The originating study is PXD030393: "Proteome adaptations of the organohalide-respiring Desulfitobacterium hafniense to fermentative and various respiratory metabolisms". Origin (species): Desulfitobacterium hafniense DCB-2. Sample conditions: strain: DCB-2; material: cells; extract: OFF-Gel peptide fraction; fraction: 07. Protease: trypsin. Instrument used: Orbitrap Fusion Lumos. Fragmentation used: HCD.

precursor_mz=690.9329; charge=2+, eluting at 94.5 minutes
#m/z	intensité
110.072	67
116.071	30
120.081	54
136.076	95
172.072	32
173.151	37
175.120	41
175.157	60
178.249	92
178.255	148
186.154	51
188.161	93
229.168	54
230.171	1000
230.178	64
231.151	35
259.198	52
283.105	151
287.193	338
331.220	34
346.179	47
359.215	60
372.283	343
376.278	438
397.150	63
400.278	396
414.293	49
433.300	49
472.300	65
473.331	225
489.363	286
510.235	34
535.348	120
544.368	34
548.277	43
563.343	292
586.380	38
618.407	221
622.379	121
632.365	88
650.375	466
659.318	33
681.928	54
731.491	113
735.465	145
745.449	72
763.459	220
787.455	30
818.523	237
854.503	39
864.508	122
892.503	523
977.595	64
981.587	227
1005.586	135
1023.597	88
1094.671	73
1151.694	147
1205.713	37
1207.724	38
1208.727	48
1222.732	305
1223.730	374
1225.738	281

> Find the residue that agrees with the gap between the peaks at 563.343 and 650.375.
The observed gap, 87.032, agrees with the residue mass of serine (S), 87.032.

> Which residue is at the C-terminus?
K, that is, lysine.

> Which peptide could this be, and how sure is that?
(tmt)-GLYSIELK(tmt)
Assignment confidence: 0.99

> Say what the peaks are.
376.278 y1
489.363 y2
618.407 y3
731.491 y4
818.523 y5
981.587 y6
1094.671 y7
287.193 b1
400.278 b2
563.343 b3
650.375 b4
763.459 b5
892.503 b6
1005.586 b7
632.365 b4-H2O
745.449 b5-H2O
259.198 a1
372.283 a2
535.348 a3
622.379 a4
735.465 a5
864.508 a6
977.595 a7
681.928 p-H2O(2+)
136.076 imm(Y)
230.171 whole tag

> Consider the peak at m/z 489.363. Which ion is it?
Identity of m/z 489.363: y2 - the last 2 residues (LK), charge 1+.

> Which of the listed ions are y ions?
y1, y2, y3, y4, y5, y6 and y7.

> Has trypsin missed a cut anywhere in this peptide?
No missed sites.